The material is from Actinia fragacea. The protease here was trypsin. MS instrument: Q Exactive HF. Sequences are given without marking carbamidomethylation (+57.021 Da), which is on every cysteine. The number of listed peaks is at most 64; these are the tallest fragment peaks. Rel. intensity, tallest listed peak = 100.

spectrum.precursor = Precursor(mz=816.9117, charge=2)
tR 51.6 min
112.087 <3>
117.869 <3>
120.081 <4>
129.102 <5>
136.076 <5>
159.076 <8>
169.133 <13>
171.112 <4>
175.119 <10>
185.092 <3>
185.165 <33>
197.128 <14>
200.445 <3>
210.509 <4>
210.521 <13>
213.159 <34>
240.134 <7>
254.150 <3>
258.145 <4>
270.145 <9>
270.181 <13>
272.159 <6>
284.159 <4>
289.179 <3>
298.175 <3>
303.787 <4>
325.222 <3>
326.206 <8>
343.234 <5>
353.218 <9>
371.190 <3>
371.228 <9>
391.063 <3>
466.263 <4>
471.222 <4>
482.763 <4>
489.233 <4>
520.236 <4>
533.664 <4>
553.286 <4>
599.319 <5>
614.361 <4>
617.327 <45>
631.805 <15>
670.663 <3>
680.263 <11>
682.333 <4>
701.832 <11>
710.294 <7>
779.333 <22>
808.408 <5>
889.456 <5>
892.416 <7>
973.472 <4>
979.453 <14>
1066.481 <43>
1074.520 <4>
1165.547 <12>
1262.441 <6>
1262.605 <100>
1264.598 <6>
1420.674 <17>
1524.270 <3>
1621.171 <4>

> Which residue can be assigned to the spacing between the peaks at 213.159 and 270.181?
The spacing of 57.022 matches glycine (G), whose residue mass is 57.021.

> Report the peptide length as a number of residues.
The peptide has 15 residues.

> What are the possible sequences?
1) VLGTPVSSIVCTEDR (90%)

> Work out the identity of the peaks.
Imm-R-17 112.087; internal GT 159.076; internal PV-28 169.133; internal LG 171.112; y1 175.119; a2 185.165; internal PV 197.128; b2 213.159; internal LGT-18 254.150; b3 270.181; internal LGT 272.159; internal PVS 284.159; internal TPV 298.175; a4 343.234; b4-18 353.218; internal PVSS 371.190; b4 371.228; y4 520.236; y11^2 631.805; y5 680.263; y12^2 682.333; y13-18^2 701.832; y6 779.333; p-17^2 808.408; y7 892.416; y8 979.453; y9 1066.481; y10 1165.547; y11 1262.605; y13 1420.674

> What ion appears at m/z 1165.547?
m/z 1165.547 is due to y10, that is, the last 10 residues (VSSIVCTEDR), charge 1+.